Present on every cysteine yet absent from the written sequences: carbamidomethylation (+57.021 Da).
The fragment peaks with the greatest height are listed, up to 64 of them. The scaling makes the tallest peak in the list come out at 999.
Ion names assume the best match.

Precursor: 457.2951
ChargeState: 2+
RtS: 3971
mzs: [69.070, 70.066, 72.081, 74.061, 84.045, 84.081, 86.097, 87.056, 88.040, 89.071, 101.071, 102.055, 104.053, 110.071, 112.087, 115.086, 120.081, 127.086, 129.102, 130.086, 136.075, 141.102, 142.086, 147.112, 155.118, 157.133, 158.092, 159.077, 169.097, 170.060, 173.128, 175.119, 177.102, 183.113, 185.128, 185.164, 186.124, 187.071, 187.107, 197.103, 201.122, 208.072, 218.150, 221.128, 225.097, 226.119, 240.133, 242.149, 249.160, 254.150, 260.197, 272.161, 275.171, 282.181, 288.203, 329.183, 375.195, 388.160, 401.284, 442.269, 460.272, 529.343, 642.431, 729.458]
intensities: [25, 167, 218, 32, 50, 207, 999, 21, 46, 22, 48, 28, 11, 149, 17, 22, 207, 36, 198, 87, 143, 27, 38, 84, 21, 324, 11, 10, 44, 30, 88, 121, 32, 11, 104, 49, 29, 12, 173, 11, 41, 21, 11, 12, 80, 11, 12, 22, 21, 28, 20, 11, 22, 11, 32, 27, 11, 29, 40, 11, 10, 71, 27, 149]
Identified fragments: {"175.119": "y(1) +R", "288.203": "y(2) +I", "401.284": "y(3) +L", "529.343": "y(4) +Q", "642.431": "y(5) +L", "729.458": "y(6) +S", "185.128": "b(2) +AL", "272.161": "b(3) +S", "158.092": "y(1)-NH3", "254.150": "b(3)-H2O", "157.133": "a(2)", "173.128": "int LS-CO", "183.113": "int LS-H2O", "201.122": "int LS", "242.149": "int LQ", "329.183": "int SLQ", "84.045": "immonium Q-NH3", "86.097": "immonium L/I", "101.071": "immonium Q", "112.087": "immonium R-NH3"}
Best candidate: ALSLQLIR (confidence 99%)
Molecular formula: C41H76N12O11
Theoretical neutral mass: 912.5757 Da
Mass error: -0.0 ppm
Explained intensity: 47%
Bond coverage: 6 of 7
Source protein: PCI domain-containing protein (PANT1444_LOCUS17592, A0A7S0HX07)
Species: Phaeocystis antarctica

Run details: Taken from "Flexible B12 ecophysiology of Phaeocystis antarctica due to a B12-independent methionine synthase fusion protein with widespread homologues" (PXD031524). Organism of origin: Phaeocystis antarctica. Digestion enzyme: trypsin. Acquired on Q Exactive.